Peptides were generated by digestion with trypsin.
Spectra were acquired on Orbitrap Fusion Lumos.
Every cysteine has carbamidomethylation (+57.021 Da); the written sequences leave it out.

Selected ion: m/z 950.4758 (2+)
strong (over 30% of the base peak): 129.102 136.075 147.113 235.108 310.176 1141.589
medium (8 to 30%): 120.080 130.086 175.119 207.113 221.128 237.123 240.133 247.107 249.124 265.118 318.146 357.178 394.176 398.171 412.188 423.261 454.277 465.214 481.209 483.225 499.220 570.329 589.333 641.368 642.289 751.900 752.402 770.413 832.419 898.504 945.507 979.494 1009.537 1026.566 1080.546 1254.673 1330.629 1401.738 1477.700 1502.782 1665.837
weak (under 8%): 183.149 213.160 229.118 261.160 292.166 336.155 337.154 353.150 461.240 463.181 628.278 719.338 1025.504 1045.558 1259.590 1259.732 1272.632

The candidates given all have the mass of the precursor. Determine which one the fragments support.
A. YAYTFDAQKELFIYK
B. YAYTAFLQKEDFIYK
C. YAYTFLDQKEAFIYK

Result: C, YAYTFLDQKEAFIYK.

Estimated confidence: confident
Assigned peaks:
ion	m/z
y1	147.113
y2	310.176
y3	423.261
y4	570.329
y5	641.368
y6	770.413
y7	898.504
y8	1026.566
y9	1141.589
y10	1254.673
y11	1401.738
y12	1502.782
y12^2	751.900
y13	1665.837
b2	235.108
b3	398.171
b4	499.220
b10	1259.590
b11	1330.629
b12	1477.700
y1-H2O	129.102
y1-NH3	130.086
y2-H2O	292.166
y6-H2O	752.402
y8-NH3	1009.537
b4-H2O	481.209
b5-H2O	628.278
a2	207.113
int. TF-CO	221.128
int. LD	229.118
int. YT-CO	237.123
int. YT-H2O	247.107
int. TF	249.124
int. FL	261.160
int. YT	265.118
int. AYT-H2O	318.146
int. AYT	336.155
int. LDQ	357.178
int. YTF-H2O	394.176
int. YTF	412.188
int. EAFI	461.240
int. AYTF	483.225
immonium F	120.080
immonium Y	136.075